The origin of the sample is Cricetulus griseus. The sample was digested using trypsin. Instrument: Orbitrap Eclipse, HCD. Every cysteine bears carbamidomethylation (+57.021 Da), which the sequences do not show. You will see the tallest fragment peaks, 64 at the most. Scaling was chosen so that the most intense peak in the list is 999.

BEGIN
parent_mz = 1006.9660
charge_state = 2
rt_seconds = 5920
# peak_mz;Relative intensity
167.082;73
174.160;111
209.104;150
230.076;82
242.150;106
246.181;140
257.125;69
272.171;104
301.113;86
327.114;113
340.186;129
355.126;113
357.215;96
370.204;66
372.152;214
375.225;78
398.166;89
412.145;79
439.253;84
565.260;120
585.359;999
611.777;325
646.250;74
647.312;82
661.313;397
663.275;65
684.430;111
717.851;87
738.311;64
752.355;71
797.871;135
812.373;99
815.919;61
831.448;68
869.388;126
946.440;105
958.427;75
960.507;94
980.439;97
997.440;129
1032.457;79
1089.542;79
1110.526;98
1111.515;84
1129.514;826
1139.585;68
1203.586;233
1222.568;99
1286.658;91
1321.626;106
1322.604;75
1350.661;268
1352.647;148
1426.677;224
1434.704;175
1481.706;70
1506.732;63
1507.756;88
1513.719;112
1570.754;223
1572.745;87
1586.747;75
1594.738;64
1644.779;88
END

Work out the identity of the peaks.
246.181: y2 +VK, 375.225: y3 +E, 585.359: y5 +PI, 684.430: y6 +V, 960.507: y8 +EM[Oxidation], 1089.542: y9 +E, 1203.586: y10 +N, 1350.661: y11 +F, 1513.719: y12 +Y, 1570.754: y13 +G, 257.125: b3 +AAN, 372.152: b4 +D, 663.275: b7 +AGY, 357.215: y3-18, 1286.658: y11-64, 355.126: b4-17, 646.250: b7-17, 301.113: int(AND), 340.186: int(PIE), 439.253: int(VPIE)

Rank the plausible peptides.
{"AANDAGYFNEEM[Oxidation]VPIEVK": "confident, 99%"}